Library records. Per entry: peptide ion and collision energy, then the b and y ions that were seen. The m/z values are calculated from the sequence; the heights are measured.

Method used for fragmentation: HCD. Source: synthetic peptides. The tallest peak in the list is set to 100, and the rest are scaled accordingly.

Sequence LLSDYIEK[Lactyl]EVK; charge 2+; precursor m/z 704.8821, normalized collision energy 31
705.382 100.00 b(6) / 1182.589 65.92 y(9) / 227.175 30.54 b(2) / 147.113 23.08 y(1) / 575.340 19.21 y(4)
980.530 19.10 y(7) / 1095.557 16.43 y(8) / 817.467 14.18 y(6) / 429.234 10.97 b(4) / 246.181 8.94 y(2)
1295.673 8.57 y(10) / 375.224 5.90 y(3) / 314.207 5.13 b(3) / 592.298 3.06 b(5) / 834.424 1.61 b(7)
1262.651 1.05 b(10) / 591.798 0.55 y(9) 2+

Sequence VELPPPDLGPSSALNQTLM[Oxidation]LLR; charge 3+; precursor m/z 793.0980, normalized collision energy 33
229.118 100.00 b(2) / 175.119 59.81 y(1) / 1004.556 37.60 y(8) / 762.454 27.71 y(6) / 970.019 22.95 y(18) 2+
661.407 19.85 y(5) / 1018.546 19.47 y(19) 2+ / 890.513 17.92 y(7) / 288.203 17.82 y(2) / 342.202 15.45 b(3)
548.323 14.18 y(4) / 401.287 12.35 y(3) / 1117.640 9.27 y(9) / 918.493 8.08 b(9) / 439.255 7.01 b(4)
1260.647 6.73 b(13) / 861.472 6.40 b(8) / 1459.794 4.11 y(13) / 1516.815 3.79 y(14) / 536.308 3.41 b(5)
730.401 3.26 y(13) 2+ / 758.911 2.98 y(14) 2+ / 921.493 2.40 y(17) 2+

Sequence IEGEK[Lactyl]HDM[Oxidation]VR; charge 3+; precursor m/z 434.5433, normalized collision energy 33
673.309 100.00 y(5) / 175.119 88.09 y(1) / 530.248 76.03 y(8) 2+ / 536.250 65.92 y(4) / 437.216 56.35 y(6) 2+
421.223 39.82 y(3) / 243.134 33.84 b(2) / 337.158 27.34 y(5) 2+ / 594.769 25.15 y(9) 2+ / 873.425 19.34 y(6)

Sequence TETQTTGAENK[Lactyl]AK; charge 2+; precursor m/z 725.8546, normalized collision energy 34
991.505 100.00 y(9) / 890.458 82.13 y(8) / 231.098 80.86 b(2) / 789.410 46.14 y(7) / 147.113 41.48 y(1)
1119.564 33.84 y(10) / 1220.612 31.69 y(11) / 661.352 25.05 y(5) / 218.150 22.36 y(2)

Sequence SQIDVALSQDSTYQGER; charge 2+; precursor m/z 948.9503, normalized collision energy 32
216.098 100.00 b(2) / 1170.502 70.26 y(10) / 1354.623 52.49 y(12) / 1283.586 41.63 y(11) / 444.209 29.96 b(4)
840.385 26.56 y(7) / 1083.470 22.33 y(9) / 955.412 19.35 y(8) / 329.182 16.49 b(3) / 1568.719 15.03 y(14)
175.119 15.01 y(1) / 489.242 14.54 y(4) / 543.277 12.54 b(5) / 614.314 12.11 b(6) / 361.183 11.60 y(3)
652.305 8.65 y(5) / 1453.692 6.81 y(13) / 753.353 5.90 y(6) / 1681.803 4.97 y(15) / 727.398 3.62 b(7)
642.297 1.14 y(11) 2+ / 304.162 1.01 y(2) / 814.430 0.84 b(8) / 942.489 0.79 b(9) / 677.815 0.79 y(12) 2+
905.434 0.51 y(16) 2+ / 1057.516 0.48 b(10) / 1245.596 0.45 b(12) / 478.209 0.33 y(8) 2+ / 1408.659 0.28 b(13)

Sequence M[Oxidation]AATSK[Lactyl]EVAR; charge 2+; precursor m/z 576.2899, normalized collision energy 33
862.463 100.00 y(7) / 933.500 78.81 y(8) / 219.080 62.16 b(2) / 761.415 47.29 y(6) / 290.117 23.08 b(3)
674.383 22.29 y(5) / 175.119 21.57 y(1) / 1004.537 20.73 y(9) / 246.156 16.41 y(2) / 474.267 14.09 y(4)
345.224 10.35 y(3) / 391.165 3.70 b(4)

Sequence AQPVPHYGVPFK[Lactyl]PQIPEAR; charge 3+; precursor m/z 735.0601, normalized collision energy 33
810.447 100.00 y(7) / 1254.684 30.13 y(10) / 472.251 20.59 y(4) / 200.103 16.36 b(2) / 904.478 14.43 y(15) 2+
949.489 13.11 b(9) / 175.119 12.35 y(1) / 405.727 12.00 y(7) 2+ / 585.336 10.16 y(5) / 246.156 10.06 y(2)
1410.774 8.42 y(12) / 1573.837 7.17 y(13) / 1193.610 6.94 b(11) / 866.464 6.13 b(15) 2+ / 1010.563 5.25 y(8)
713.394 4.83 y(6) / 627.846 4.57 y(10) 2+ / 1393.726 4.31 b(12) / 1002.539 4.10 y(17) 2+ / 793.399 3.42 b(7)
1157.631 2.66 y(9) / 855.952 2.48 y(14) 2+ / 1353.753 2.24 y(11) / 505.785 2.17 y(8) 2+ / 297.156 1.81 b(3)
1710.896 1.73 y(14) / 188.103 1.54 y(3) 2+ / 630.336 1.37 b(6) / 979.512 1.03 b(17) 2+

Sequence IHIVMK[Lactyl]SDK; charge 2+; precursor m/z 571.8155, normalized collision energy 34
251.150 100.00 b(2) / 892.481 88.72 y(7) / 779.397 64.31 y(6) / 515.273 54.88 y(8) 2+ / 147.113 27.32 y(1)
364.234 25.02 b(3) / 680.328 23.51 y(5) / 549.288 17.82 y(4) / 349.172 17.46 y(3) / 1029.540 4.58 y(8)
262.140 4.53 y(2) / 463.303 3.82 b(4) / 594.343 2.37 b(5) / 996.518 1.27 b(8)

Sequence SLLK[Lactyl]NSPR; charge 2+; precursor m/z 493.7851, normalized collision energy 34
786.447 100.00 y(6) / 673.363 81.98 y(5) / 473.247 62.89 y(4) / 201.123 37.26 b(2) / 175.119 17.46 y(1)
359.204 11.99 y(3) / 272.172 11.76 y(2) / 314.207 11.68 b(3) / 393.727 10.83 y(6) 2+ / 337.185 4.81 y(5) 2+
450.269 1.61 y(7) 2+ / 514.324 1.33 b(4) / 899.531 1.13 y(7)

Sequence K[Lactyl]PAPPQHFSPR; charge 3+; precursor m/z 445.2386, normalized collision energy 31
483.251 100.00 y(8) 2+ / 175.119 31.96 y(1) / 868.442 13.64 y(7) / 691.377 12.87 b(6) / 643.331 12.71 y(5)
506.272 12.23 y(4) / 434.725 12.21 y(7) 2+ / 369.213 11.68 b(3) / 322.169 11.58 y(5) 2+ / 518.770 11.24 y(9) 2+
298.176 11.08 b(2) / 359.204 10.24 y(3) / 466.266 9.67 b(4) / 272.172 5.40 y(2) / 567.296 5.23 y(10) 2+
488.256 4.51 b(8) 2+ / 771.390 4.42 y(6) / 563.319 3.14 b(5) / 965.495 2.79 y(8) / 346.192 2.44 b(6) 2+
414.722 1.66 b(7) 2+ / 233.637 1.08 b(4) 2+ / 282.163 0.82 b(5) 2+ / 1036.532 0.34 y(9)

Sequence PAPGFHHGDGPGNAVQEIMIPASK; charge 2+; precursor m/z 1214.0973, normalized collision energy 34
402.235 100.00 y(4) / 834.879 28.66 b(17) 2+ / 234.145 28.03 y(2) / 916.406 23.58 b(9) / 169.097 19.38 b(2)
770.358 16.86 b(16) 2+ / 607.299 13.46 b(6) / 706.329 13.01 b(15) 2+ / 305.182 10.78 y(3) / 656.794 8.62 b(14) 2+

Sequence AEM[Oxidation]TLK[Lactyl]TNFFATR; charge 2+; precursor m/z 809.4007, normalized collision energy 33
1056.547 100.00 y(8) / 856.431 81.35 y(7) / 1270.679 35.99 y(10) / 1169.631 33.96 y(9) / 175.119 25.24 y(1)
755.383 23.21 y(6) / 494.272 15.08 y(4) / 348.122 12.65 b(3) / 201.087 12.62 b(2) / 347.204 11.63 y(3)
641.341 11.61 y(5) / 449.170 9.28 b(4) / 276.167 6.49 y(2) / 489.234 3.09 b(8) 2+ / 762.370 1.86 b(6)
1417.714 1.84 y(11) / 528.777 1.39 y(8) 2+

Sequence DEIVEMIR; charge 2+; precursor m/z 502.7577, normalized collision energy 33
647.354 100.00 y(5) / 245.077 67.82 b(2) / 175.119 49.56 y(1) / 548.286 34.57 y(4) / 760.439 30.83 y(6)
288.203 21.34 y(2) / 358.161 13.46 b(3) / 419.243 10.54 y(3)